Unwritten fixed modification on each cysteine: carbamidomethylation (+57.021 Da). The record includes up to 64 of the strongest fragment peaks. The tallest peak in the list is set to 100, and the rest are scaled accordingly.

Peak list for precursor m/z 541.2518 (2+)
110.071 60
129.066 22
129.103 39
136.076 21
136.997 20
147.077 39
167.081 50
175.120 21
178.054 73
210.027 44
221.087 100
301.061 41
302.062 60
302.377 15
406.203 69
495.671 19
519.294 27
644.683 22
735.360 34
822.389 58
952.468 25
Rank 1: QMSSELGSSR
Est. probability: 0.99
Molecular formula: C41H72N14O18S; Precursor error: +1.9 ppm; Cleavages seen: 5 of 9; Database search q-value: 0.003
Assigned peaks: y4 (406.203), y8 (822.389), y7 (735.360), y5 (519.294), y1 (175.120)

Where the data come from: Cleavage enzyme: trypsin. Data acquired on Orbitrap Fusion. Where isotope peaks gave a fragment's charge, it was converted to its singly charged m/z.